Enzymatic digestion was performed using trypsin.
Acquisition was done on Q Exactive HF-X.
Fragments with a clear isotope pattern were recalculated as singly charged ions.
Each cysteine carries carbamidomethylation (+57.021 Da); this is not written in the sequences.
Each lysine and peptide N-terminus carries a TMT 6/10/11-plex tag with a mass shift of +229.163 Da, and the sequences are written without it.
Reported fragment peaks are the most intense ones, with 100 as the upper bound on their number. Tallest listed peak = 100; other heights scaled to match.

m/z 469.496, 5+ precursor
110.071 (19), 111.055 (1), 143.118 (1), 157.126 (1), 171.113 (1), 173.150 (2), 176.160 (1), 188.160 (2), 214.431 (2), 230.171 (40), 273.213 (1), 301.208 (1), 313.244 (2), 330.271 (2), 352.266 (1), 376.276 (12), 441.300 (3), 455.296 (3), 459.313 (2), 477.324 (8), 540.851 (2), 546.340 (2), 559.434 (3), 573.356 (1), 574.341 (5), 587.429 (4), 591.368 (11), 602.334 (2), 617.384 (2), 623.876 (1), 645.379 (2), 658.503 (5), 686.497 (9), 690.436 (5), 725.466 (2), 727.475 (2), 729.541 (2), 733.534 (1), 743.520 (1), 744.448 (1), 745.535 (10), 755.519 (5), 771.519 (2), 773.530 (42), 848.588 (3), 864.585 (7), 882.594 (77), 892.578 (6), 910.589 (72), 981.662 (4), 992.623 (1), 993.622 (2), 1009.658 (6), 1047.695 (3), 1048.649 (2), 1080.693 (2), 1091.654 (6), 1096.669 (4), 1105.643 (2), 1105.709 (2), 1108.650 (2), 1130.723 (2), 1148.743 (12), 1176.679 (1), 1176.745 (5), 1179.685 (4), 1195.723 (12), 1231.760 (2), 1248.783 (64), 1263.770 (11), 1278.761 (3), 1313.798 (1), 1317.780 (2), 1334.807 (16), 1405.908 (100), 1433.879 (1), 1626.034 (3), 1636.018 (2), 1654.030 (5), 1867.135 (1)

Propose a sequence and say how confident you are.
{"KVSHVADTKVNTK": "99%"}

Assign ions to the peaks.
ion	m/z
immonium H	110.07
int(VA-CO)	143.12
int(VA)	171.11
whole tag	230.17
y1	376.28
y2-H2O	459.31
y2	477.32
b6++	540.85
a1	559.43
y3-H2O	573.36
y3-NH3	574.34
b1	587.43
y3	591.37
y7-NH3++	623.88
int(ADTK)	645.38
a2	658.50
b2	686.50
y4	690.44
a3	745.54
b3-H2O	755.52
b3	773.53
a4	882.59
b4-H2O	892.58
b4	910.59
a5	981.66
b5-NH3	992.62
b5-NH3 isotope	993.62
b5	1009.66
y5	1047.70
b6	1080.69
y6-H2O	1130.72
y6	1148.74
b7	1195.72
y7	1263.77
b8-H2O	1278.76
y8-NH3	1317.78
y8	1334.81
y9	1433.88
a9	1626.03
b9-H2O	1636.02
b9	1654.03
b11	1867.14

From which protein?
Melanoma-associated antigen D2 (MAGED2, Q9UNF1), residues 125 to 137.

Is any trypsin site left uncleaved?
The count is 2, after K1 and K9.

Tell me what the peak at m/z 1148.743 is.
Peak m/z 1148.743 -> y6: the last 6 residues (TKVNTK), charge 1+.